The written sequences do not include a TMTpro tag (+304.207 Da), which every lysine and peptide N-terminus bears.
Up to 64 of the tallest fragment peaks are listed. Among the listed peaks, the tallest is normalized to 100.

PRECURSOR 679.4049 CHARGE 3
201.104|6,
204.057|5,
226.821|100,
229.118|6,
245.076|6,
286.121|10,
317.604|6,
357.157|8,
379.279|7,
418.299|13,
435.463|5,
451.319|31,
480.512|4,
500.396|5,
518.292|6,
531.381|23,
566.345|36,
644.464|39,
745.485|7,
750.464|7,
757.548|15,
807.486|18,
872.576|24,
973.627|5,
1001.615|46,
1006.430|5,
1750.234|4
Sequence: LLLLDEPMGALDK
Probability correct: 99%
Mods: only the fixed ones; Elemental formula: C80[13C]14H160N16[15N]4O26S; Calculated mass: 2035.1884 Da; Matched intensity: 66%; Bond coverage: 10 of 12; Observed mass: 2035.193 Da; Order taken from the database: P7-M8, A10-L11
Interpreted peaks:
- 229.118: int. LD
- 245.076: int. DE
- 286.121: int. PMG
- 357.157: int. PMGA
- 418.299: b1
- 451.319: y1
- 518.292: y7^2
- 531.381: b2
- 566.345: y2
- 644.464: b3
- 750.464: y4
- 757.548: b4
- 807.486: y5
- 872.576: b5
- 973.627: a6
- 1001.615: b6

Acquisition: The peptides result from digestion with trypsin. Data were collected on Orbitrap Fusion Lumos.